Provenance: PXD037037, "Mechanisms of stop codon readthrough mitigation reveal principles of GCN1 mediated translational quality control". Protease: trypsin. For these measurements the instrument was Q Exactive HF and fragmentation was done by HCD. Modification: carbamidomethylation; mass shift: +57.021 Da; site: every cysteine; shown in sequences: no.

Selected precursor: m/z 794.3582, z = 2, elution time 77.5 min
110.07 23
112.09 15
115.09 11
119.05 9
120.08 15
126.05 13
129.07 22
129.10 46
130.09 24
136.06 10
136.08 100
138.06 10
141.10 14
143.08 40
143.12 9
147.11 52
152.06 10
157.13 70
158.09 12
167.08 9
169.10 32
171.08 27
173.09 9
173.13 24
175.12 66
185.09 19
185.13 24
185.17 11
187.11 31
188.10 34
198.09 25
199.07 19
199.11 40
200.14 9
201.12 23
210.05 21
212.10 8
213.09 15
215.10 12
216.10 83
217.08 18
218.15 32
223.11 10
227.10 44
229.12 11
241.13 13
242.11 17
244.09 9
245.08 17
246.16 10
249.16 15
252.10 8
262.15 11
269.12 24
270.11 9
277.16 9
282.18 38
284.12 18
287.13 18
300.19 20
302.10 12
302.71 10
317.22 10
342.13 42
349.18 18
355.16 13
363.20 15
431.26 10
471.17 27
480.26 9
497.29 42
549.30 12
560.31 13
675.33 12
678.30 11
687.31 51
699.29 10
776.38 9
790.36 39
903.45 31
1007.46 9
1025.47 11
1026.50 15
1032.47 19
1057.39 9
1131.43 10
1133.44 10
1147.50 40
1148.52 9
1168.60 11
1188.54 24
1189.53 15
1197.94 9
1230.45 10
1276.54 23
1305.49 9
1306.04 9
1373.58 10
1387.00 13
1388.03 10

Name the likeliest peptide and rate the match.
VDPEDELDDENVAK (high)

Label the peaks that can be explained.
129.10 y_1-18, 130.09 y_1-17, 147.11 y_1, 187.11 a_2, 200.14 y_2-18, 201.12 y_2-17, 215.10 b_2, 218.15 y_2, 300.19 y_3-17, 317.22 y_3, 342.13 internal DPE, 431.26 y_4, 471.17 internal PEDE, 560.31 y_5, 675.33 y_6, 678.30 y_12-18(2+), 687.31 y_12(2+), 790.36 y_7, 903.45 y_8, 1032.47 y_9, 1147.50 y_10, 1276.54 y_11

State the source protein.
Mediator of RNA polymerase II transcription subunit 17 (mdt-17, Q9NAL4, Caenorhabditis elegans), residues 84 to 97.